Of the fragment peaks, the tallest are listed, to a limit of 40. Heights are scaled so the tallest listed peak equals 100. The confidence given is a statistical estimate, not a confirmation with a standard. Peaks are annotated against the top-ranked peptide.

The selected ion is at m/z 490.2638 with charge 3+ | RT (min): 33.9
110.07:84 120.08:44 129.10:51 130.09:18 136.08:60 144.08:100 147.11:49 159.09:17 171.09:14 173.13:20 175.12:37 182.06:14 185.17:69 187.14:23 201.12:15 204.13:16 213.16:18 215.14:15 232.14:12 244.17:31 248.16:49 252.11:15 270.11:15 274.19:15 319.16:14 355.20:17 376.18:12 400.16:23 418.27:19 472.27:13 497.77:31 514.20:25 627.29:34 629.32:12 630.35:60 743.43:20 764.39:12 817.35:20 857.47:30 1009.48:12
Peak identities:
- 147.11: y1 +K
- 248.16: y2 +T
- 418.27: y4 +GI
- 630.35: y6 +PD
- 743.43: y7 +L
- 857.47: y8 +N
- 497.77: y9²⁺ +H
- 213.16: b2 +VL
- 129.10: y1-H2O
- 130.09: y1-NH3
- 201.12: y4-NH3²⁺
- 185.17: a2
- 187.14: internal IT-CO
- 215.14: internal IT
- 252.11: internal HN
- 270.11: internal PDG
- 400.16: internal DFH
- 514.20: internal DFHN
- 110.07: imm(H)
- 120.08: imm(F)
ID: VLDFHNLPDGITK
Match confidence: 99%
Mods: none
Elemental formula: C67H105N17O20
Calculated mass: 1467.7722 Da
Share of listed intensity explained: 58%
Protein match: Collagen alpha-1(V) chain (COL5A1, P20908)
Position in protein: 45-57
Organism: Homo sapiens
Precursor neutral mass: 1467.770 Da
Order not shown by the fragments: V1-L2, D3-F4, P8-D9, G10-I11

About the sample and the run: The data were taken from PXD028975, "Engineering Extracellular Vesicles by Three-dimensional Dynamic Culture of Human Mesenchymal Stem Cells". Source organism: Homo sapiens. Sample details: strain: primary bone marrow mesenchymal stem cells; material: extracellular vesicles from conditioned medium; treatment: 3D dynamic aggregate culture; medium: alpha-MEM with 10% EV-depleted fetal bovine serum; extract: PEG precipitation, S-trap digest, high pH reversed-phase fractionation. Proteins were proteolysed with trypsin. The instrument was Q Exactive HF.